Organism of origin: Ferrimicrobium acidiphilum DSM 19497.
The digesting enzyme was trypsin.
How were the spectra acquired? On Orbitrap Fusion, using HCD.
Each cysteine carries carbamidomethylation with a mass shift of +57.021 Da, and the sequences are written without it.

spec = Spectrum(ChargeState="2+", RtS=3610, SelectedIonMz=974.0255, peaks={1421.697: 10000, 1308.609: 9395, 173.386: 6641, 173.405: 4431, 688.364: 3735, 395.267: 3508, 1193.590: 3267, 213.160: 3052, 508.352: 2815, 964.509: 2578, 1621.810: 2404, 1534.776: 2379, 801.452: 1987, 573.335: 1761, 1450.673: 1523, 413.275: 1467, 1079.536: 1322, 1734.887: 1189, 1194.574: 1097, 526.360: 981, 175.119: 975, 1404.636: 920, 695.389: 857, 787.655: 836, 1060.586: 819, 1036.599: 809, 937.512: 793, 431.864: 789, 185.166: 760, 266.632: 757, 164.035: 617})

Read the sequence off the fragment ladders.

The 2+ precursor at m/z 974.0255 corresponds to a neutral mass of 1946.036 Da.

y ladder as read from the C-terminus, with water plus a proton (19.018) as the base:
y1 175.119: +156.101 = R
y? 573.335: +398.216 = a stretch that the mass alone does not identify
y? 688.364: +115.029 = a mass that would fit D
y? 801.452: +113.088 = L/I
y? 964.509: +163.057 = Y
y? 1079.536: +115.027 = D
y? 1193.590: +114.054 = N
y? 1308.609: +115.019 = D
y? 1421.697: +113.088 = L/I
y? 1534.776: +113.079 = L/I
y? 1621.810: +87.034 = S
y? 1734.887: +113.077 = L/I
The gap from the last y ion to the whole peptide (MH+) is 212.16, which corresponds to maybe L/I + V; order not shown

b series, N-terminal end first, starting from the mass of a proton (1.007):
b2 213.160: +212.153 = maybe L/I + V; order not shown
b4 413.275: +200.115 = maybe L/I + S, or T + V; order not shown
b5 526.360: +113.085 = L/I

Combined: [212.153 Da]LSLLDNDYL[115.029 Da][398.216 Da]R. These steps give only the mass of each gap. L = Leu or Ile.

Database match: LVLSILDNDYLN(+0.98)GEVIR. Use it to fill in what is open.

LV accounts for the 212.153 gap (calc. 212.152).
N(+0.98) accounts for the 115.029 gap (calc. 115.027).
GEVI accounts for the 398.216 gap (calc. 398.217).
Total: 1946.036 Da calculated, 1946.036 Da from the precursor.

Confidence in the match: very strong
Fragment matches:
1421.697: y12
1308.609: y11
688.364: y6
395.267: b4-H2O
1193.590: y10
213.160: b2
508.352: b5-H2O
964.509: y8
1621.810: y14
1534.776: y13
801.452: y7
573.335: y5
413.275: b4
1079.536: y9
1734.887: y15
526.360: b5
175.119: y1
185.166: a2